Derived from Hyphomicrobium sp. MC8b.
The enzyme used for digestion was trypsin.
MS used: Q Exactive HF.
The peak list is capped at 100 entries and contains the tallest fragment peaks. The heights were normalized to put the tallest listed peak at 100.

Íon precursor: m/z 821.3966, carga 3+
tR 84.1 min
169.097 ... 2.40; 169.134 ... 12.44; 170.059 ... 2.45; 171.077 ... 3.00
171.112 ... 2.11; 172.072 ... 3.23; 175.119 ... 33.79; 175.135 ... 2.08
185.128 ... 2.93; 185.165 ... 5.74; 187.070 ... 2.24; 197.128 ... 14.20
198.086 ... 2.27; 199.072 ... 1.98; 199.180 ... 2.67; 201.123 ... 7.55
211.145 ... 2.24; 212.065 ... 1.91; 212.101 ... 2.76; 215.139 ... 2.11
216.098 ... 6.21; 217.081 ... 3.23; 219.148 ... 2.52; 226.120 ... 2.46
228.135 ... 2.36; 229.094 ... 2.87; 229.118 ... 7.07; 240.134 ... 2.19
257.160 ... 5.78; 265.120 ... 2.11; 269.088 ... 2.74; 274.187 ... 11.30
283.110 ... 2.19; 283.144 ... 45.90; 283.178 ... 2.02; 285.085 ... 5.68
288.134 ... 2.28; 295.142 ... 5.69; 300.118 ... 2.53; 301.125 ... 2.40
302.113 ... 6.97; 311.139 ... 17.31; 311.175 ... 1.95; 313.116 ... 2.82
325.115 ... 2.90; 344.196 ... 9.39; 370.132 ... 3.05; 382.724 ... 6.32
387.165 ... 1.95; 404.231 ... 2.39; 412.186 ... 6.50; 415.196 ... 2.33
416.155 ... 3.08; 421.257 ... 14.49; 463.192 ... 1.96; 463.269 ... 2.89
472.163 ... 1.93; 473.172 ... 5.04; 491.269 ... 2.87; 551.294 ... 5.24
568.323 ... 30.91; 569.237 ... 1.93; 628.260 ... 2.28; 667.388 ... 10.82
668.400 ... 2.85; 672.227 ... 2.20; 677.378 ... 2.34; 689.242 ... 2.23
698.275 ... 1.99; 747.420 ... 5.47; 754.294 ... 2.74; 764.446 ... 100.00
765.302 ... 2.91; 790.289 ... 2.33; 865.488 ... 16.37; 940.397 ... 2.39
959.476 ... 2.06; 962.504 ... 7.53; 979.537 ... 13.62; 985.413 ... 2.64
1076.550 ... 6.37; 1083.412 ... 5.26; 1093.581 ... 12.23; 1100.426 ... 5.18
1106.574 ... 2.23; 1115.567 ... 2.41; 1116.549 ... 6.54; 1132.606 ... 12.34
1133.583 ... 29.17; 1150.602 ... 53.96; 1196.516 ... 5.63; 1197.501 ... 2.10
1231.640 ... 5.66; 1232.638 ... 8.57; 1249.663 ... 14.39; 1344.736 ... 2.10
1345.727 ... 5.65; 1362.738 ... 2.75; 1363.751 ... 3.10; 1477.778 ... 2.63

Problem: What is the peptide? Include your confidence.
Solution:
#1 FYTSEGNWDLVGNNTPVFFVR [near certain, 99%]

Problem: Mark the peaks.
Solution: 169.134 (int PV-CO), 172.072 (int GN), 175.119 (y1), 187.070 (int EG), 197.128 (int PV), 198.086 (int NT-H2O), 199.072 (int SE-H2O), 201.123 (int DL-CO), 216.098 (int NT), 217.081 (int SE), 229.094 (int NN), 229.118 (int DL), 257.160 (y2-NH3), 265.120 (int YT), 274.187 (y2), 283.144 (a2), 295.142 (int FF), 302.113 (int WD), 311.139 (b2), 344.196 (int PVF), 382.724 (y6 2+), 404.231 (y3-NH3), 412.186 (b3), 415.196 (int WDL), 416.155 (int NWD), 421.257 (y3), 491.269 (int PVFF), 551.294 (y4-NH3), 568.323 (y4), 628.260 (b5), 667.388 (y5), 747.420 (y6-NH3), 764.446 (y6), 865.488 (y7), 962.504 (y8-NH3), 979.537 (y8), 985.413 (b8), 1076.550 (y9-NH3), 1083.412 (b9-NH3), 1093.581 (y9), 1100.426 (b9), 1132.606 (y10-H2O), 1133.583 (y10-NH3), 1150.602 (y10), 1231.640 (y11-H2O), 1232.638 (y11-NH3), 1249.663 (y11), 1344.736 (y12-H2O), 1345.727 (y12-NH3), 1362.738 (y12), 1363.751 (y12 isotope), 1477.778 (y13)

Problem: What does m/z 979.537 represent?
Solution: m/z 979.537 = y8; the last 8 residues (NTPVFFVR), charge 1+.

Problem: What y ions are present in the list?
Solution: y1, y2, y3, y4, y5, y6, y7, y8, y9, y10, y11, y12 and y13.

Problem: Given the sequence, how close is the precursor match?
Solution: Compared with the calculated m/z (821.3974), the error amounts to -0.9 ppm.